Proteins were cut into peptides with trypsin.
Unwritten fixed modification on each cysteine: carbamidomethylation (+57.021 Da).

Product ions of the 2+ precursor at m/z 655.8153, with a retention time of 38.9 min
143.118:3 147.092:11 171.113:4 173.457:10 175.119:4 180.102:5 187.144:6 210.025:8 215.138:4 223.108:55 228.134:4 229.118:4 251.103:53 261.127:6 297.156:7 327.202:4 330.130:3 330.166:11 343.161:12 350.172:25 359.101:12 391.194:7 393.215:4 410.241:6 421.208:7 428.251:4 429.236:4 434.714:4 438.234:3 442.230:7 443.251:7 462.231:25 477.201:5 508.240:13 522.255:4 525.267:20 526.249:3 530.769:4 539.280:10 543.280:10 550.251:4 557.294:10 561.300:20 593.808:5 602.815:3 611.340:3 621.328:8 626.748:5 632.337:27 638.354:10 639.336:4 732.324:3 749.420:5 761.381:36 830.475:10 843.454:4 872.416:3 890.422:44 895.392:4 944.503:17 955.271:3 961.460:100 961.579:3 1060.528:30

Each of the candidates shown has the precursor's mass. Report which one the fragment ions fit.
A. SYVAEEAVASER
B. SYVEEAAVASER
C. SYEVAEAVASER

A = SYVAEEAVASER.

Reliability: very high
Annotated peaks: [(175.12, "y1"), (391.19, "y3"), (462.23, "y4"), (561.30, "y5"), (632.34, "y6"), (761.38, "y7"), (890.42, "y8"), (961.46, "y9"), (1060.53, "y10"), (530.77, "y10^2+"), (251.10, "b2"), (350.17, "b3"), (421.21, "b4"), (550.25, "b5"), (872.42, "y8-H2O"), (522.26, "y10-NH3^2+"), (732.32, "b7-H2O"), (223.11, "a2"), (393.22, "a4"), (143.12, "internal-VA-CO"), (171.11, "internal-VA"), (330.13, "internal-AEE")]